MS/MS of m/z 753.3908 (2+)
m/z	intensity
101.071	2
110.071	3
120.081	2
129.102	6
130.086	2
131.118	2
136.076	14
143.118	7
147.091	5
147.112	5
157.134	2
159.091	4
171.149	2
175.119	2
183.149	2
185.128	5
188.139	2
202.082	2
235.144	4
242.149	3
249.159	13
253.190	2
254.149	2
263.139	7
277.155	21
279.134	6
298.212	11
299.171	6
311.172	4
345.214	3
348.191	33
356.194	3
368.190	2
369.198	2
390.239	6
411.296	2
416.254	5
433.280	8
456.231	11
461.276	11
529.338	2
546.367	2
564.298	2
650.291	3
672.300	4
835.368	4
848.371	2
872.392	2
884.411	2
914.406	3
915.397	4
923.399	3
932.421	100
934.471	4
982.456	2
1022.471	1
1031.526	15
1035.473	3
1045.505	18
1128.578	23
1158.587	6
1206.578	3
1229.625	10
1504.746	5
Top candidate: YLALLPYTDSHGR
Confidence in the match: 99%
PTMs: none | Chemical formula: C69H104N18O20 | Calculated mass: 1504.7674 Da | Share of listed intensity explained: 63% | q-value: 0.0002 | Order taken from the database: Y1-L2, T8-D9, H11-G12
Ions assigned:
101.071	2	unassigned
110.071	3	imm(H)
120.081	2	unassigned
129.102	6	unassigned
130.086	2	unassigned
131.118	2	unassigned
136.076	14	imm(Y)
143.118	7	unassigned
147.091	5	unassigned
147.112	5	unassigned
157.134	2	LA-CO internal
159.091	4	unassigned
171.149	2	unassigned
175.119	2	y1
183.149	2	unassigned
185.128	5	LA internal
188.139	2	unassigned
202.082	2	unassigned
235.144	4	unassigned
242.149	3	unassigned
249.159	13	a2
253.190	2	unassigned
254.149	2	unassigned
263.139	7	unassigned
277.155	21	b2
279.134	6	unassigned
298.212	11	LAL internal
299.171	6	unassigned
311.172	4	unassigned
345.214	3	unassigned
348.191	33	b3
356.194	3	unassigned
368.190	2	unassigned
369.198	2	y3
390.239	6	unassigned
411.296	2	LALL internal
416.254	5	unassigned
433.280	8	a4
456.231	11	y4
461.276	11	b4
529.338	2	unassigned
546.367	2	unassigned
564.298	2	unassigned
650.291	3	unassigned
672.300	4	y6
835.368	4	y7
848.371	2	unassigned
872.392	2	unassigned
884.411	2	unassigned
914.406	3	y8-H2O
915.397	4	y8-NH3
923.399	3	unassigned
932.421	100	y8
934.471	4	unassigned
982.456	2	unassigned
1022.471	1	unassigned
1031.526	15	unassigned
1035.473	3	unassigned
1045.505	18	y9
1128.578	23	unassigned
1158.587	6	y10
1206.578	3	unassigned
1229.625	10	y11
1504.746	5	unassigned

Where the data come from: Protease for the digest: trypsin. Multiply charged fragments may be listed at their singly charged m/z, since the data were charge-deconvoluted.